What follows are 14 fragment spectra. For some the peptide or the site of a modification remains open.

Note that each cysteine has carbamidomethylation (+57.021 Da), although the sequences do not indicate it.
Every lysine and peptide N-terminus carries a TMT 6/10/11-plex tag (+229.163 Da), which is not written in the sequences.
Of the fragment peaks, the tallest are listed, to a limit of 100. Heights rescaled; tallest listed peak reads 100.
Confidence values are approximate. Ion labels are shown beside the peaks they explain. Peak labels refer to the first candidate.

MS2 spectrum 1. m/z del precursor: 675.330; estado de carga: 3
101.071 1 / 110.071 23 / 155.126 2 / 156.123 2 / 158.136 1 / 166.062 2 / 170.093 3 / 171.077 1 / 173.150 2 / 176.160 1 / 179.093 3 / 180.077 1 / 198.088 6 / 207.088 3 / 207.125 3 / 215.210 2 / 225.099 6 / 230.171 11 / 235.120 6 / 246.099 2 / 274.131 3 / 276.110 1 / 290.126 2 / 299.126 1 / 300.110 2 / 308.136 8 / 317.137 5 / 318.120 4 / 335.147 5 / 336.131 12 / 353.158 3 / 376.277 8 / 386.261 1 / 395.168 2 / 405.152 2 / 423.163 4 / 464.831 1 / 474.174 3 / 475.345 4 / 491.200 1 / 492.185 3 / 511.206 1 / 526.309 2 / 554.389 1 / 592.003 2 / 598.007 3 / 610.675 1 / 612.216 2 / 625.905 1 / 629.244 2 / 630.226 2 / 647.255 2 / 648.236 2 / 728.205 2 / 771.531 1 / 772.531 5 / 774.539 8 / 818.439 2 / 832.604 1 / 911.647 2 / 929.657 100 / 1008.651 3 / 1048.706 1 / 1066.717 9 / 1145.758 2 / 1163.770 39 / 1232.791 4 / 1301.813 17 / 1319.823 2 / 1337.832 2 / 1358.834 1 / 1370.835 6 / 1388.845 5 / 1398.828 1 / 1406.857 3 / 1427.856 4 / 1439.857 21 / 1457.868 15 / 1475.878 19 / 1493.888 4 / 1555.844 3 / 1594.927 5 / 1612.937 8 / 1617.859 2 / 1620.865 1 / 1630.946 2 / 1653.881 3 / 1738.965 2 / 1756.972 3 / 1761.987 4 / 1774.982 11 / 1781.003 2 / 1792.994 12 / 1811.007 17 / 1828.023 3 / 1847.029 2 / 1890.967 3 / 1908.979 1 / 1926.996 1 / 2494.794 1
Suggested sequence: not identified

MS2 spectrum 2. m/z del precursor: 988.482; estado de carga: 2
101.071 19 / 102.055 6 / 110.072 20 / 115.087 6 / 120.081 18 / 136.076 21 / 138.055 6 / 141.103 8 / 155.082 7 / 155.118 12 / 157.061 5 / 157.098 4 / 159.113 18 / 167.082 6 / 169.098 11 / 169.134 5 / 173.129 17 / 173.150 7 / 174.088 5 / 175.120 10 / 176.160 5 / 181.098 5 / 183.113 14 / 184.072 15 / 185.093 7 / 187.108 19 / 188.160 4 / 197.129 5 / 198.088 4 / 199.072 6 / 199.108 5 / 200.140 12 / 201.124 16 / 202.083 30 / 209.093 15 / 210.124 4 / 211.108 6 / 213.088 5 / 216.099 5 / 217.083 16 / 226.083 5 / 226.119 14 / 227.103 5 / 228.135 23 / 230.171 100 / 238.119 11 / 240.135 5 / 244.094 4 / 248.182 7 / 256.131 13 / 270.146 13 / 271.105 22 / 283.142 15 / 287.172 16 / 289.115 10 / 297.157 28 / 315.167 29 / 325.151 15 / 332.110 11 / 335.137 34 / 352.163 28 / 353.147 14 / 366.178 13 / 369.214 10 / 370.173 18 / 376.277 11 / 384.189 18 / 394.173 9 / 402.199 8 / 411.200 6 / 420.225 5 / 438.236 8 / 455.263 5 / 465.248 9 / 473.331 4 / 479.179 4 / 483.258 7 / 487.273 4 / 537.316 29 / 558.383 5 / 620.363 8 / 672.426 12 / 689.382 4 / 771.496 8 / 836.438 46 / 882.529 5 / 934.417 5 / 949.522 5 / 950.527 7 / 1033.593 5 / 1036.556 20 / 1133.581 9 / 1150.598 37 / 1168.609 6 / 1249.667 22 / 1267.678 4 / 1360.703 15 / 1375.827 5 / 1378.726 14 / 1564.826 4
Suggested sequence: unidentified

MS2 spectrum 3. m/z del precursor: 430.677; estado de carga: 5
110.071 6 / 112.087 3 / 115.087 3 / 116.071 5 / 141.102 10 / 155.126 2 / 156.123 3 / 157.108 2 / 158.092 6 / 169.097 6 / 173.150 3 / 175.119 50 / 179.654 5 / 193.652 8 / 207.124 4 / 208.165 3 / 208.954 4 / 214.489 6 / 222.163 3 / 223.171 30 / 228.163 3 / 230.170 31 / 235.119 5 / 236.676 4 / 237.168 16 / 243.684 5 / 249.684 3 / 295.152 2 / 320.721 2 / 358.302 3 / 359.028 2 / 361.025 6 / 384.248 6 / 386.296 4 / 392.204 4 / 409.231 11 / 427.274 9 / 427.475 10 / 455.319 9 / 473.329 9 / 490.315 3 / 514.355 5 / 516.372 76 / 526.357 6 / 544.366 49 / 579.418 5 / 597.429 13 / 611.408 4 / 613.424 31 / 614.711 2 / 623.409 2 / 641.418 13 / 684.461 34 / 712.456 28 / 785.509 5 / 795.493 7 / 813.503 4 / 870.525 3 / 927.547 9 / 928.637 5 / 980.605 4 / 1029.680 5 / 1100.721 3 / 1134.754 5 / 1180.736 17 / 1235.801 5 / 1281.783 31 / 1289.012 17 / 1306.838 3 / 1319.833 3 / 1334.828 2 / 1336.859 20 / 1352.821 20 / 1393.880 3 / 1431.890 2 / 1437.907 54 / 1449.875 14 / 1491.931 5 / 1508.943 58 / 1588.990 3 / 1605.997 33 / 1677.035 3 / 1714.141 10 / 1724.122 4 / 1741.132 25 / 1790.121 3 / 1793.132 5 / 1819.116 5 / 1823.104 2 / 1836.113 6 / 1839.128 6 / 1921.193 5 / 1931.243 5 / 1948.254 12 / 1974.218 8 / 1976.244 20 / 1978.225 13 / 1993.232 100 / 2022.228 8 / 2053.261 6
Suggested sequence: no reliable match

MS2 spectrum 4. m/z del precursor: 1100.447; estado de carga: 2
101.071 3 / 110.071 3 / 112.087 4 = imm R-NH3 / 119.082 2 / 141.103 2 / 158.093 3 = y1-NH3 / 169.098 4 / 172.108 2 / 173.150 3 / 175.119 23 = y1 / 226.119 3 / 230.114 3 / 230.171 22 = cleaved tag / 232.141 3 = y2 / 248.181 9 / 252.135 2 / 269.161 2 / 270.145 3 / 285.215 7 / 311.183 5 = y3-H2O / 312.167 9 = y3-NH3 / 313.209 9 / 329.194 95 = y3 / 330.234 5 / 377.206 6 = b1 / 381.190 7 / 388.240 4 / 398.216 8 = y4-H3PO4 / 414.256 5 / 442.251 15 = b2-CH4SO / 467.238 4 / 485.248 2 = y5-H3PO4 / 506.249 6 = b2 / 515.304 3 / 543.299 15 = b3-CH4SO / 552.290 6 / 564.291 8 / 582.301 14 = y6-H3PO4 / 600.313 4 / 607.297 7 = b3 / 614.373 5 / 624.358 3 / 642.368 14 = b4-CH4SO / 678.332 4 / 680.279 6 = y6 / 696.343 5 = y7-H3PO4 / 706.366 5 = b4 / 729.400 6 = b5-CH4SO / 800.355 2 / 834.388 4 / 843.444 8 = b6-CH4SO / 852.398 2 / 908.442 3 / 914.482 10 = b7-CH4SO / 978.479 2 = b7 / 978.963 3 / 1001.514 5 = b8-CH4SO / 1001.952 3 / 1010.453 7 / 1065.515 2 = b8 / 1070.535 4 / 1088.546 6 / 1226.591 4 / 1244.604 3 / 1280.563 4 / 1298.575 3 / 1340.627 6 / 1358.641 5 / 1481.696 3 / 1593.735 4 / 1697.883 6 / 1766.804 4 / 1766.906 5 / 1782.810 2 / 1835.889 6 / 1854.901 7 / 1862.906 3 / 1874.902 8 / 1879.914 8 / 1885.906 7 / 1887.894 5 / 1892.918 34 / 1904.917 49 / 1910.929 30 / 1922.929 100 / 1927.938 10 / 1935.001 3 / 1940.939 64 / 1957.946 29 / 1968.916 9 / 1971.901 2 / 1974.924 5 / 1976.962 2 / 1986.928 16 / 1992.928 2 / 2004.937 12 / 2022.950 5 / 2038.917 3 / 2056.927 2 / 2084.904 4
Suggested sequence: M[Oxidation]ETVSNASS[Phospho]SSNPSS[Phospho]PGR (very low, 35%); or M[Oxidation]ETVSNASSSS[Phospho]NPSS[Phospho]PGR (very low, 30%); or M[Oxidation]ETVSNASSS[Phospho]SNPSS[Phospho]PGR (very low, 30%)

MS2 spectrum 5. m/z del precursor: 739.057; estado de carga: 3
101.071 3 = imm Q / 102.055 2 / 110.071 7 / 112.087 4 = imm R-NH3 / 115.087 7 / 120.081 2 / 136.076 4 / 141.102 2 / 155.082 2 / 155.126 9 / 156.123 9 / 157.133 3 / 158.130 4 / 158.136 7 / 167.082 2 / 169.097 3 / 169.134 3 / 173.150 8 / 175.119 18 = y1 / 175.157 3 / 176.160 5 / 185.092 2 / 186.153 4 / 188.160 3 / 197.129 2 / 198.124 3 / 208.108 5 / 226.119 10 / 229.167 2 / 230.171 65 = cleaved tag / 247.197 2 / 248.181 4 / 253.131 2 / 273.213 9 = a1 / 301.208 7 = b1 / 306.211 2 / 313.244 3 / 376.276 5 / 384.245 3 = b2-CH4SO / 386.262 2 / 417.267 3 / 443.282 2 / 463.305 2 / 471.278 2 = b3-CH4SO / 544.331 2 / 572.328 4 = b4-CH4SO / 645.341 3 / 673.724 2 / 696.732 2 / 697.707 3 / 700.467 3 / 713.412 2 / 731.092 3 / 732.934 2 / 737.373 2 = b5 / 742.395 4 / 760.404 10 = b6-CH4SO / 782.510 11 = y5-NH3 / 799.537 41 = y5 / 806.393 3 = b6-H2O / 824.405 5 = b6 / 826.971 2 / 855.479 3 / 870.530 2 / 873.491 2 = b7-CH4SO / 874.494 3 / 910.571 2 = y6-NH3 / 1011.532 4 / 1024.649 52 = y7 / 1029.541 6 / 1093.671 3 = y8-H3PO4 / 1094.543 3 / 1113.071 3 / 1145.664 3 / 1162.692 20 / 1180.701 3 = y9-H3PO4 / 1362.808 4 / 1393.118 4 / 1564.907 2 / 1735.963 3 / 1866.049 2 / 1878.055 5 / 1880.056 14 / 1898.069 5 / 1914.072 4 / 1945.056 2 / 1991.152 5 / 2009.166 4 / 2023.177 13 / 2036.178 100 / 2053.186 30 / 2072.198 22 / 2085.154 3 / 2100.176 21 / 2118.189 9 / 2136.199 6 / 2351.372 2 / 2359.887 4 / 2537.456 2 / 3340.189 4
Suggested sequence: AM[Oxidation]STTSISS[Phospho]PQPGKLR (fairly high, 90%); or AM[Oxidation]STTSIS[Phospho]SPQPGKLR (very low, 10%)

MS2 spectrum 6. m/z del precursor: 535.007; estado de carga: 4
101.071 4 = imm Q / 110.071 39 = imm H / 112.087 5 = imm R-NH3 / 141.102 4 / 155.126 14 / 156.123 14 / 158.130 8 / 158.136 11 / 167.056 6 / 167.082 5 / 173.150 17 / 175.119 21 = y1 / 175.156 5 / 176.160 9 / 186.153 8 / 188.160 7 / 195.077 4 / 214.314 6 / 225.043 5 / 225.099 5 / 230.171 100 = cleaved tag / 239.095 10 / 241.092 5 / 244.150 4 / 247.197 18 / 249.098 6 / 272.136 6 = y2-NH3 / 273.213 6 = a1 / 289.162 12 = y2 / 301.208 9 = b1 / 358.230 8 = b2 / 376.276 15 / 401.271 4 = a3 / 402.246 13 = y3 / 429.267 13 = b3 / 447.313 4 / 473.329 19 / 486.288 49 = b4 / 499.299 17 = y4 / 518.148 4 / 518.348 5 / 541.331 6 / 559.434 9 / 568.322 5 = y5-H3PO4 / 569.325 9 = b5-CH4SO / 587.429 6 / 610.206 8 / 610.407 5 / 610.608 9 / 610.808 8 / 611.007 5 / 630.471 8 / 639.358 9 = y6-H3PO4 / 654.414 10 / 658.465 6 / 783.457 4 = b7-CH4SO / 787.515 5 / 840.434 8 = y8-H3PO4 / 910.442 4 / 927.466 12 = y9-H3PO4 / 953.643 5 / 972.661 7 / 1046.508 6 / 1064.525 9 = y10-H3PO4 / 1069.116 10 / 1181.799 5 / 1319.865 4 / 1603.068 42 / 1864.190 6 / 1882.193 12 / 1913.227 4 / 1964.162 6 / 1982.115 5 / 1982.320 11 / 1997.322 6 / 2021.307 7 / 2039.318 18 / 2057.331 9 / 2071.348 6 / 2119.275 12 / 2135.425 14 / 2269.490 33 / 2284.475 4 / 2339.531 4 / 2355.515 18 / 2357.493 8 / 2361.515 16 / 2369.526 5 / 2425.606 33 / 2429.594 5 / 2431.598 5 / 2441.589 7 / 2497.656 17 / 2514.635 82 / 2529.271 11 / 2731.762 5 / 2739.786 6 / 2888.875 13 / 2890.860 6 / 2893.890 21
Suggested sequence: AGAGM[Oxidation]ITQHSSNAS[Phospho]PINR (high, 98%)

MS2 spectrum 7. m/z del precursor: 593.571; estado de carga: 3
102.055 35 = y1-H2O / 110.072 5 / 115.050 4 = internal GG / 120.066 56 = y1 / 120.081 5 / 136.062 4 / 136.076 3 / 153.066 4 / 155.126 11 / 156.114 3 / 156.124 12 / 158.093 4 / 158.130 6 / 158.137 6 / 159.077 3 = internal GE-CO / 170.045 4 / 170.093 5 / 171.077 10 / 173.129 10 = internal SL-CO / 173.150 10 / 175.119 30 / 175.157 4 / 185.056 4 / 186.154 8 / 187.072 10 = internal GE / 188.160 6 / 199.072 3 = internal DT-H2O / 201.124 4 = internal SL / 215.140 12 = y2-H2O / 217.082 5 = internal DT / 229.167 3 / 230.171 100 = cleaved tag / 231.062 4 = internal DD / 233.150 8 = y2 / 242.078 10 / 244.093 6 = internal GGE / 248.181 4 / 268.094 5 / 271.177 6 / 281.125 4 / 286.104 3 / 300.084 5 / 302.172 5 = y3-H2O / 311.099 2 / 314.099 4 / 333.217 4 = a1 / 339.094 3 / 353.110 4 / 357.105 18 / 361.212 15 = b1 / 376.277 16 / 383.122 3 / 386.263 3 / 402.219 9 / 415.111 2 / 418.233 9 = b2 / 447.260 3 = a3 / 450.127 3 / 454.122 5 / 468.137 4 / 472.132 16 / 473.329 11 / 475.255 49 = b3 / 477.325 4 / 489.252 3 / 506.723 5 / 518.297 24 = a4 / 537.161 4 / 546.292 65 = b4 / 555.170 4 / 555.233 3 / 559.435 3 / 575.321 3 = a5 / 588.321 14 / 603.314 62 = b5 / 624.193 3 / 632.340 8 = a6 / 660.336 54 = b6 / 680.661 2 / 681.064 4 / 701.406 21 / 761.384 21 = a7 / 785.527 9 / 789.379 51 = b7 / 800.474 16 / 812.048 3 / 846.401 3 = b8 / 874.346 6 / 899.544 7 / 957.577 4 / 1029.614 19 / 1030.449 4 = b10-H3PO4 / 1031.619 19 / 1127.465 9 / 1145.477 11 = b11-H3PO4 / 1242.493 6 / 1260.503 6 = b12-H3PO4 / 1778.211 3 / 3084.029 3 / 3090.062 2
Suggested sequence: MGGAGGEGS[Phospho]DDDTSLT (medium, 80%); or MGGAGGEGSDDDTS[Phospho]LT (very low, 15%)

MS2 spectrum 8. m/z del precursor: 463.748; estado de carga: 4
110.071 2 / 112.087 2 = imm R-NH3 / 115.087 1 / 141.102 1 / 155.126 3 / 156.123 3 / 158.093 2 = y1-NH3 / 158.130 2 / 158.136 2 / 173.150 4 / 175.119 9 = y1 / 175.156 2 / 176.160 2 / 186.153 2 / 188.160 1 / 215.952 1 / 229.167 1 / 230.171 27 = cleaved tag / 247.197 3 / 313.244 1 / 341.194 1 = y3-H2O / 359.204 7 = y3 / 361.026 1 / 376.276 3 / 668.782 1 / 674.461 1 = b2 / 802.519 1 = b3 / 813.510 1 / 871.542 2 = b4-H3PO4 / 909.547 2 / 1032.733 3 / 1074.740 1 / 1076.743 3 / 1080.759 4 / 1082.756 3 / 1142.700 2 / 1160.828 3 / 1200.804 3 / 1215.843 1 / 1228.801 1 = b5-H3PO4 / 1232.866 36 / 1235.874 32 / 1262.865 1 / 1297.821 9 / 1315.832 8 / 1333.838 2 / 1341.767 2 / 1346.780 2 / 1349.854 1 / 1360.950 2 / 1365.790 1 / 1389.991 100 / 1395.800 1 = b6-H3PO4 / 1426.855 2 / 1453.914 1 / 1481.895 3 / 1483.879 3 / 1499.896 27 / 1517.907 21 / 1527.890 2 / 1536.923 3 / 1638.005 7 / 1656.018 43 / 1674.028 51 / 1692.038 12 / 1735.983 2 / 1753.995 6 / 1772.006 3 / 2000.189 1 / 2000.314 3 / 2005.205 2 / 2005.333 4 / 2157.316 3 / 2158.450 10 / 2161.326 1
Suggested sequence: SKQS[Phospho]KS[Phospho]PSR (fairly high, 85%)

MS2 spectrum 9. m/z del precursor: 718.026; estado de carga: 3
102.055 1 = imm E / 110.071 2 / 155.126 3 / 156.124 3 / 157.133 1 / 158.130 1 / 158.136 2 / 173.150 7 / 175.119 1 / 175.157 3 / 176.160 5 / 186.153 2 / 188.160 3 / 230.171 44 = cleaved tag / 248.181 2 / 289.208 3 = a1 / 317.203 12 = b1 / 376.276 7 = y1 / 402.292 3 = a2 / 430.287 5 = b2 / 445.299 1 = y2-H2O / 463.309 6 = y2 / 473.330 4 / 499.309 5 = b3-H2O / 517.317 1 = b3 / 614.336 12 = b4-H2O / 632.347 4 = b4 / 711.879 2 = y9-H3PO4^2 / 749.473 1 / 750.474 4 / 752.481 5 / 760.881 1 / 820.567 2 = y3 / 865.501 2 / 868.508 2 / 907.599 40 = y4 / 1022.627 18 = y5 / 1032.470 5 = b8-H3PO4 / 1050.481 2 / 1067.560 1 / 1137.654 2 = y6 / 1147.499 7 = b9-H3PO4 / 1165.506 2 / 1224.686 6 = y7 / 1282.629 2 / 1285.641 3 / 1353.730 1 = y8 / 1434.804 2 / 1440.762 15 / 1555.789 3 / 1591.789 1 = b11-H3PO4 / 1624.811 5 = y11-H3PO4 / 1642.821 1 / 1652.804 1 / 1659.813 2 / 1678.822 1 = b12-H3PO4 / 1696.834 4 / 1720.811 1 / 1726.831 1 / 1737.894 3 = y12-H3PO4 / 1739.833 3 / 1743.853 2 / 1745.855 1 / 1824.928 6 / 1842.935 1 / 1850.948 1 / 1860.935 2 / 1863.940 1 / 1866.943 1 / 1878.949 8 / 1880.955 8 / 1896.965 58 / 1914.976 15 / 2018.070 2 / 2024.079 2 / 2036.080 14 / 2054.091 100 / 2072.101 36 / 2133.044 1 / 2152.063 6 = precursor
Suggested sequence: SLSDS[Phospho]ESDDSKSK (high, 98%)

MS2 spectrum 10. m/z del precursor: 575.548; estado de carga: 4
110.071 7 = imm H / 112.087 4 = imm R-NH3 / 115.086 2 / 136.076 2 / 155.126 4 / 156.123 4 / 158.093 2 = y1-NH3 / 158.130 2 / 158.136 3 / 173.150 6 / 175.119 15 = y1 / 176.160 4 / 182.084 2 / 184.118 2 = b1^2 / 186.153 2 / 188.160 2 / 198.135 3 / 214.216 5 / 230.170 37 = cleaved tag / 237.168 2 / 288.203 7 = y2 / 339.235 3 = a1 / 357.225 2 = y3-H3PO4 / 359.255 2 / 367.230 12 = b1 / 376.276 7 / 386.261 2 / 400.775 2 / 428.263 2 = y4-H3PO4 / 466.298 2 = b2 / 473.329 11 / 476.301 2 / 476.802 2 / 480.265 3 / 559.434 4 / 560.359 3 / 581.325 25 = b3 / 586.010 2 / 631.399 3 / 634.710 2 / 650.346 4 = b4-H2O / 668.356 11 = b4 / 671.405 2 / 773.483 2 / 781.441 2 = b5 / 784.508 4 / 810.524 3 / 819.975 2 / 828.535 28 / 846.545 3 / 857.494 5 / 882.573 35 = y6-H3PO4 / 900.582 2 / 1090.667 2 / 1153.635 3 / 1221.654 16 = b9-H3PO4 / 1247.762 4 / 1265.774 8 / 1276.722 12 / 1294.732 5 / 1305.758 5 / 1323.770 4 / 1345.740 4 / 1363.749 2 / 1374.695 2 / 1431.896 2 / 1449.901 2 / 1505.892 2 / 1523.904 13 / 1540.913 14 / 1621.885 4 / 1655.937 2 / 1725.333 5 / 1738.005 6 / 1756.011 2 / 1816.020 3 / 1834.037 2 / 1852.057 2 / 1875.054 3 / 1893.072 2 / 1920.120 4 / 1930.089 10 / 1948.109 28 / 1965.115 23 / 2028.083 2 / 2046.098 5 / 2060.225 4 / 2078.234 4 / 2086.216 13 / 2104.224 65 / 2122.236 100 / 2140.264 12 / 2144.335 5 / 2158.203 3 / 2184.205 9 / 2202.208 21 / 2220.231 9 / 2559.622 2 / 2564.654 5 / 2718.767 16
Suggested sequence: HVDSLSQRS[Phospho]PKAS[Phospho]LR (fairly high, 90%); or HVDSLS[Phospho]QRSPKAS[Phospho]LR (very low, 5%)

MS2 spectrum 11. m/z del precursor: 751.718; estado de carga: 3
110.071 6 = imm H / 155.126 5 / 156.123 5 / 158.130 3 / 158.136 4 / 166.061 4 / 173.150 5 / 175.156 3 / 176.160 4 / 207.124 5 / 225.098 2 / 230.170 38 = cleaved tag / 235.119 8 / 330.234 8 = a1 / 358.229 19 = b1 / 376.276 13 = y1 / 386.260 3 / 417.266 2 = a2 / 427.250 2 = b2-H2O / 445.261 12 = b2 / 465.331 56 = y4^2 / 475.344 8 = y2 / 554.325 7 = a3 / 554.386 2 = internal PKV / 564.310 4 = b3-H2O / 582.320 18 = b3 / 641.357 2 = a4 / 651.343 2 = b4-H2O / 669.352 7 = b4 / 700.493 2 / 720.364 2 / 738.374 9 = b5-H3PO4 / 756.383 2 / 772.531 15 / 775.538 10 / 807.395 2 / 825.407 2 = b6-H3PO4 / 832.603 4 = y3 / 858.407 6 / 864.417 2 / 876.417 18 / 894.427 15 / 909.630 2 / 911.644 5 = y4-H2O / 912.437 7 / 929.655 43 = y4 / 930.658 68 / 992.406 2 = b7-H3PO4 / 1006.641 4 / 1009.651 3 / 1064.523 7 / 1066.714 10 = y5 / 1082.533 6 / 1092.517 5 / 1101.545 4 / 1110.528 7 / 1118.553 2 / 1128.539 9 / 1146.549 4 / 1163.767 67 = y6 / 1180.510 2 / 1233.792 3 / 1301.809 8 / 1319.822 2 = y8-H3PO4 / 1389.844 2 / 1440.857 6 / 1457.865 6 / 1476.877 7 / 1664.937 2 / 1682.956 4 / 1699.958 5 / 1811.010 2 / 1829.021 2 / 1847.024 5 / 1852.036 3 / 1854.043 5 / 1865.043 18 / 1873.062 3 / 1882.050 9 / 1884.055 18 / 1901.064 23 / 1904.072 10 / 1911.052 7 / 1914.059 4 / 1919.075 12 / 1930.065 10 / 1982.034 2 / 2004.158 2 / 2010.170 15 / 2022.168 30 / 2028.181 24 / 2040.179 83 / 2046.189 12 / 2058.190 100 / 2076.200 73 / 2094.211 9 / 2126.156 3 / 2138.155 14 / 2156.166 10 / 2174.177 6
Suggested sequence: QSHSS[Phospho]SS[Phospho]PHPKVK (low, 55%); or QSHSSS[Phospho]S[Phospho]PHPKVK (low, 40%)

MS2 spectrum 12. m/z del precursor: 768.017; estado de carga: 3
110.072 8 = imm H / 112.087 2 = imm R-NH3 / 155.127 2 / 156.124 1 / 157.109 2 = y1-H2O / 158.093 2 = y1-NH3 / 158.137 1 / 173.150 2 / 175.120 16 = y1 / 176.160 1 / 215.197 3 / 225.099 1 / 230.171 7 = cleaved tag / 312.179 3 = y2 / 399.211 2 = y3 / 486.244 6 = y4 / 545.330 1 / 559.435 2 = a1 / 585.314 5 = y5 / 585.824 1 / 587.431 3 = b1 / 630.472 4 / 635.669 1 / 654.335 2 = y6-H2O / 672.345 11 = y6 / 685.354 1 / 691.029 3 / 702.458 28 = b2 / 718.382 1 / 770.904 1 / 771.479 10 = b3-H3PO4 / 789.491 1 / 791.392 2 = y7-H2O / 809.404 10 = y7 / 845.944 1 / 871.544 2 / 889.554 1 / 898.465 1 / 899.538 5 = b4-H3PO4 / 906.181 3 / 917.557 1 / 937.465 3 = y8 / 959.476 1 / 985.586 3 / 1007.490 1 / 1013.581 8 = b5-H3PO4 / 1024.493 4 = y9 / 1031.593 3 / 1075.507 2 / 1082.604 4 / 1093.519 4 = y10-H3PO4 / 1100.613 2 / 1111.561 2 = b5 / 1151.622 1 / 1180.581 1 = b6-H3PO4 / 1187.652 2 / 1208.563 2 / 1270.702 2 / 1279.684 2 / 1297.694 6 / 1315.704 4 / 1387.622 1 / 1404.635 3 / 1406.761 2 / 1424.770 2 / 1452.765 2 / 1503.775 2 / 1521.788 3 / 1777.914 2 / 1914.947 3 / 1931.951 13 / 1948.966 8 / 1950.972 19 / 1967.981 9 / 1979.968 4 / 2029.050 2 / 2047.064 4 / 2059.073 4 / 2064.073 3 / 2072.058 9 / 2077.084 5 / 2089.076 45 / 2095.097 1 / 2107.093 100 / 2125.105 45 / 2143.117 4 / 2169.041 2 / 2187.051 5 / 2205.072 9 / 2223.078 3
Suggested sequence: KDS[Phospho]QNS[Phospho]SQHSVSSHR (medium, 80%); or KDS[Phospho]QNSS[Phospho]QHSVSSHR (very low, 15%)

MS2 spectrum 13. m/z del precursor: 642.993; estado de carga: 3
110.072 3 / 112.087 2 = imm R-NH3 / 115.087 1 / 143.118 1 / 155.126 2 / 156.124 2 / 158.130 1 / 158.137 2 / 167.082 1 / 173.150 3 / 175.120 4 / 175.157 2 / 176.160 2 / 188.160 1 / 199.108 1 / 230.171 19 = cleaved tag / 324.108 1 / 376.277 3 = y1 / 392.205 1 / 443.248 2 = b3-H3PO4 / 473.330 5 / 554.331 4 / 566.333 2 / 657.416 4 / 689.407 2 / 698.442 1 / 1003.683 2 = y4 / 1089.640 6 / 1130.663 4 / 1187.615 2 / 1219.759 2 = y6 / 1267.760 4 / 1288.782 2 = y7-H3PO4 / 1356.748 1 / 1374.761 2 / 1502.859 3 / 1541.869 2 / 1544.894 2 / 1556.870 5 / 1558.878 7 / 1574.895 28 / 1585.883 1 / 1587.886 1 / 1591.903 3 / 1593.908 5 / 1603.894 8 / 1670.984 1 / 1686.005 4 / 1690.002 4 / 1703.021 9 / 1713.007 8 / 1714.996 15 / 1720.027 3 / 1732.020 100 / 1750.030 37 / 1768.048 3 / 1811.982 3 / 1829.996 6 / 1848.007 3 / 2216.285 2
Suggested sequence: S[Phospho]GSS[Phospho]SERKNK (low, 55%); or SGS[Phospho]S[Phospho]SERKNK (very low, 15%); or S[Phospho]GSSS[Phospho]ERKNK (very low, 10%)

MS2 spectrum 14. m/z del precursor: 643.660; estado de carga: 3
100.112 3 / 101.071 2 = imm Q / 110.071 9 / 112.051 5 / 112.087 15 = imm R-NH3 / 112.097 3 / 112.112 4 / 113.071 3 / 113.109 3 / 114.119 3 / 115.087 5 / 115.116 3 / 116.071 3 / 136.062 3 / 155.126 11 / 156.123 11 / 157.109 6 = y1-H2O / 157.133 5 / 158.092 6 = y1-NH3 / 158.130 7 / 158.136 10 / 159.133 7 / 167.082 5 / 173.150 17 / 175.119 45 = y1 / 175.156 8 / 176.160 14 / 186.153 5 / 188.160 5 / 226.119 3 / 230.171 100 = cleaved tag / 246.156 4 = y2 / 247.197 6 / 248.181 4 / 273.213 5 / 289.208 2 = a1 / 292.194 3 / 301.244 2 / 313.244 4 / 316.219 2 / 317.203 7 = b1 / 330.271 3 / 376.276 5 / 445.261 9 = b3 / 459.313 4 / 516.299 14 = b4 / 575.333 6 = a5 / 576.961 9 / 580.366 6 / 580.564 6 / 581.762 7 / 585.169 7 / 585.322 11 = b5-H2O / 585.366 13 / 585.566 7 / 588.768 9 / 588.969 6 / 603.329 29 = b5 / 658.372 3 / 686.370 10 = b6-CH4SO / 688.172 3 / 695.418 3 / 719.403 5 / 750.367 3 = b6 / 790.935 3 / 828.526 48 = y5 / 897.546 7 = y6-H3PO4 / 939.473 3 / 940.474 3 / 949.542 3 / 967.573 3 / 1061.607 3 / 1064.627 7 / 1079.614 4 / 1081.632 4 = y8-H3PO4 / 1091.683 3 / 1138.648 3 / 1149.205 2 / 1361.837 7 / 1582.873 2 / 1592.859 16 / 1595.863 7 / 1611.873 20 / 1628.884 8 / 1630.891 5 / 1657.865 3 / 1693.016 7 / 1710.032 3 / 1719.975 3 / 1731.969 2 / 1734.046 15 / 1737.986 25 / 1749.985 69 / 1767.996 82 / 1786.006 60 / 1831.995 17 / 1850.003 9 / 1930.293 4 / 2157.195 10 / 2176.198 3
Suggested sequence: SGAASM[Oxidation]PSS[Phospho]PKQAR (fairly high, 95%)

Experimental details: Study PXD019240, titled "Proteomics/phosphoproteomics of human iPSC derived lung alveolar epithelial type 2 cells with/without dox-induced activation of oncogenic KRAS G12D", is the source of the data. In terms of species, the sample is from Homo sapiens. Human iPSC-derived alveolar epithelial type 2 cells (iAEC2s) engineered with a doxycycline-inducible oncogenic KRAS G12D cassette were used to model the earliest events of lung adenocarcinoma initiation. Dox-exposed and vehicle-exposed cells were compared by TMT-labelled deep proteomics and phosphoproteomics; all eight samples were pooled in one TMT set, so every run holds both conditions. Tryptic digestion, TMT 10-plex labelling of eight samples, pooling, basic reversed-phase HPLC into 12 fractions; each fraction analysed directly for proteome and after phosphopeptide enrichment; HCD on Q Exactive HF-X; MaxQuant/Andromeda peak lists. The protease used was trypsin. Measurements were performed with Q Exactive HF-X as the instrument. The software merged each recognised isotope cluster into one peak at charge 1.